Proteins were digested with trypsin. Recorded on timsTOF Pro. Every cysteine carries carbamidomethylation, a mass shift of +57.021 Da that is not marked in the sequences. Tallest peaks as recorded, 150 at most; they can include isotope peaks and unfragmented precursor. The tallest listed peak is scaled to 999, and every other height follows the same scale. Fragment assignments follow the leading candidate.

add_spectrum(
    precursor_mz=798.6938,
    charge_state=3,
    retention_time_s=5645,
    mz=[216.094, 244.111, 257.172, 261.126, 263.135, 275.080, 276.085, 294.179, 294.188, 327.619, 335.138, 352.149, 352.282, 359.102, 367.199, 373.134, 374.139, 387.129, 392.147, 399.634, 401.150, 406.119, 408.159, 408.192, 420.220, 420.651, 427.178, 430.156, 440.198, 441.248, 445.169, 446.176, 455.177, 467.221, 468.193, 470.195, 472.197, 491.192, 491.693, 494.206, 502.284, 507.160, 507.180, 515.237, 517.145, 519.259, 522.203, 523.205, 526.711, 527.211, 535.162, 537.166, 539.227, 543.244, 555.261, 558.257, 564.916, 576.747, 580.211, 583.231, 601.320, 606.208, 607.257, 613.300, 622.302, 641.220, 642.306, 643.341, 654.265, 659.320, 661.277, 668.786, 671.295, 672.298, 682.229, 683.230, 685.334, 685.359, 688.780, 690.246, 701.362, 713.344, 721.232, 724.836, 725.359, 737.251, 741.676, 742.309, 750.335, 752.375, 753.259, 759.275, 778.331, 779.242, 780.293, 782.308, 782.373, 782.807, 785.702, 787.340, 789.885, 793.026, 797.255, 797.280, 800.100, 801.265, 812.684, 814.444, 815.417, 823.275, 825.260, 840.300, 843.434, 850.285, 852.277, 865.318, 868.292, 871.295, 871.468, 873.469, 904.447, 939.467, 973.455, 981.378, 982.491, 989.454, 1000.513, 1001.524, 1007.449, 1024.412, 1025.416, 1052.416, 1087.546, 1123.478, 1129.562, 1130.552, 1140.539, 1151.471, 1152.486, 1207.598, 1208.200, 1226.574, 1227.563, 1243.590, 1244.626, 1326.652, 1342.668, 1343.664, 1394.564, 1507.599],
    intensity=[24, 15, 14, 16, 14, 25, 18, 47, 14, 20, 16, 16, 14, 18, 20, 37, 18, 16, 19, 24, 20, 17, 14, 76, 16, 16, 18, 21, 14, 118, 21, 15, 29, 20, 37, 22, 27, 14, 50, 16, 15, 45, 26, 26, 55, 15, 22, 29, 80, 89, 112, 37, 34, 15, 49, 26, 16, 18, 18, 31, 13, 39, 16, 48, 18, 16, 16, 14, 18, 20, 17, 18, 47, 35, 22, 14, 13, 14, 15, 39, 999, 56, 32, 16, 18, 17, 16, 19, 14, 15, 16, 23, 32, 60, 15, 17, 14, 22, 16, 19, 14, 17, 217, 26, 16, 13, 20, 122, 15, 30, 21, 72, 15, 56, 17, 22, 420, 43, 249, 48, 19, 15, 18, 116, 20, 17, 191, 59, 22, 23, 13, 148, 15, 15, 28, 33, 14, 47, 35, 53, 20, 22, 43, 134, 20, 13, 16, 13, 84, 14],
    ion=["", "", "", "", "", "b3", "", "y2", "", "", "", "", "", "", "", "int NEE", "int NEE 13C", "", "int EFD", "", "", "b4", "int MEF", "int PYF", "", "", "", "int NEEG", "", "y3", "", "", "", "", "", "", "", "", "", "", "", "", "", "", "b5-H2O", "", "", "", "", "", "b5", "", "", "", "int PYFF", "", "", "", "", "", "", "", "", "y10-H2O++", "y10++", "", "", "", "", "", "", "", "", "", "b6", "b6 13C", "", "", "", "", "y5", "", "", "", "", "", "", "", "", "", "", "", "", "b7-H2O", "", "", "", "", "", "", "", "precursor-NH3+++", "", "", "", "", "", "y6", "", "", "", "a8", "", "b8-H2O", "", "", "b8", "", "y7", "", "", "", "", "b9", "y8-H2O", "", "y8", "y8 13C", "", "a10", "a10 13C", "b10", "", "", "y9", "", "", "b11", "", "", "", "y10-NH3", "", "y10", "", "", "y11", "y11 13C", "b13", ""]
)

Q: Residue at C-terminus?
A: It is lysine (K).

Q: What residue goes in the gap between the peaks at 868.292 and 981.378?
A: They sit 113.086 apart, and that matches leucine or isoleucine (L/I) (residue mass 113.084).

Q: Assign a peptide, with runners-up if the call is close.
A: CGGMEFDAIAVNEEGIPYFFK
Probability: 99%

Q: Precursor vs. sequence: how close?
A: m/z (calc) = 798.6975; error = -4.7 ppm.

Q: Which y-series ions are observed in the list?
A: y2, y3, y5, y6, y7, y8, y9, y10 and y11.

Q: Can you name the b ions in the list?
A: b3, b4, b5, b6, b8, b9, b10, b11 and b13.

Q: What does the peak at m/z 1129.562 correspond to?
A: m/z: 1129.562 | Ion: y9 | Description: the last 9 residues (EEGIPYFFK), charge 1+